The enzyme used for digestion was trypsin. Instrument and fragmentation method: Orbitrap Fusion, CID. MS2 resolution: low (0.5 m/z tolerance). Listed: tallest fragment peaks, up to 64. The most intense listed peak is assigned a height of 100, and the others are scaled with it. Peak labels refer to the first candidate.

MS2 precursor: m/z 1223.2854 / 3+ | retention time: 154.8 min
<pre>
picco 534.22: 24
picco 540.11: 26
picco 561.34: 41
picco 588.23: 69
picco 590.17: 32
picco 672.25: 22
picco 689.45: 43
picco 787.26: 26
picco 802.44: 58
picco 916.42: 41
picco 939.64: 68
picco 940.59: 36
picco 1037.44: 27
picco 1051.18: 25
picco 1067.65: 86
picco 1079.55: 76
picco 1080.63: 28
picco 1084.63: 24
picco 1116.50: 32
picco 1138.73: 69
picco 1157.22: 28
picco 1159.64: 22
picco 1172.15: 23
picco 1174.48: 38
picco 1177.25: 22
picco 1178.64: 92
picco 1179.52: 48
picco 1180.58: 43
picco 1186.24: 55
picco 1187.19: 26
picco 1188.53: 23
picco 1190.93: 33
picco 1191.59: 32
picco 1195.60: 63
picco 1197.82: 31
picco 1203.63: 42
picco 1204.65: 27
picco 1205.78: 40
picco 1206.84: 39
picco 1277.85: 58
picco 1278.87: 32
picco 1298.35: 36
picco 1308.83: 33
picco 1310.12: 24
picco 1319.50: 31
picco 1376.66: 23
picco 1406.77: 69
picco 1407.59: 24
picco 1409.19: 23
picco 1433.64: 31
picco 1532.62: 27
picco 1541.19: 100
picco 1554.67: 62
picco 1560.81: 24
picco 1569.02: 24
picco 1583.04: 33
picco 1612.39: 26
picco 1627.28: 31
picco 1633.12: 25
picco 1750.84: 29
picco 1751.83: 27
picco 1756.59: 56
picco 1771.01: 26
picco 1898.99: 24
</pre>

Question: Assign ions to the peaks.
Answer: {"561.34": "y4", "689.45": "y5 +Q", "802.44": "y6 +L", "939.64": "y7 +H", "1067.65": "y9 +GA", "1138.73": "y10 +A", "1308.83": "y11 +K[Acetyl]", "1569.02": "y13 +ME", "1771.01": "y15 +TT", "1037.44": "y18²⁺ +GVF", "1376.66": "y24²⁺", "1541.19": "y28²⁺", "1627.28": "y30²⁺ +GD", "588.23": "b3 +[TMT6plex]-WGD", "916.42": "b7", "1079.55": "b8 +Y", "1178.64": "b9 +V", "1406.77": "b11 +VE", "1750.84": "b15", "1116.50": "b19²⁺", "1433.64": "b25²⁺", "1554.67": "b27²⁺ +LQ", "1583.04": "b28²⁺ +G", "940.59": "y7 13C", "1080.63": "b8 13C", "1179.52": "b9 13C", "1407.59": "b11 13C", "1751.83": "b15 13C"}

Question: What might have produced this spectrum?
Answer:
1) [TMT6plex]-WGDAGAEYVVESTGVFTTMEK[Acetyl]AGAHLQGGAK[TMT6plex]: 99%

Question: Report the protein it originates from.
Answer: Glyceraldehyde-3-phosphate dehydrogenase (GAPDH, P04406), residues 87 to 117.

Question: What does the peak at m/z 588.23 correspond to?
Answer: Ion b3 is the peak at m/z 588.23: the first 3 residues (WGD), charge 1+.